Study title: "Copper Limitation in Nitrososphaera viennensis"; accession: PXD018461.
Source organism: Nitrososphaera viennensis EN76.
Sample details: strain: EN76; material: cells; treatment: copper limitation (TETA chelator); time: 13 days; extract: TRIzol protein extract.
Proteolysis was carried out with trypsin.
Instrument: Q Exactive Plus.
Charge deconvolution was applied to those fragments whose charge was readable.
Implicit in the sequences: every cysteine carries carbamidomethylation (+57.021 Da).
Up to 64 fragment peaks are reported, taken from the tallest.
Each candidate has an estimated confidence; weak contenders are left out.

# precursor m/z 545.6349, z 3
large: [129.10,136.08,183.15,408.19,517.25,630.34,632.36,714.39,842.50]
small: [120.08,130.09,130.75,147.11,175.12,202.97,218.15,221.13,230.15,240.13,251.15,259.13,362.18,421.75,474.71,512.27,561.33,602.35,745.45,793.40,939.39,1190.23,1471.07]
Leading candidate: HIEHLYPIATEIAK 99%
PTMs: none | Chemical formula: C76H119N19O21 | Share of listed intensity explained: 67% | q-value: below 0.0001 | Protein: Tryptophan--tRNA ligase (trpS, A0A060HF15) | Position in protein: 171-184
What each peak is: 129.10 = y1-H2O, 130.09 = y1-NH3, 136.08 = imm. Y, 147.11 = y1, 218.15 = y2, 251.15 = b2, 259.13 = b4^2, 362.18 = b3-H2O, 421.75 = y8^2, 512.27 = internal PIATE, 517.25 = b4, 561.33 = y5, 630.34 = b5, 632.36 = y6, 745.45 = y7, 793.40 = b6, 842.50 = y8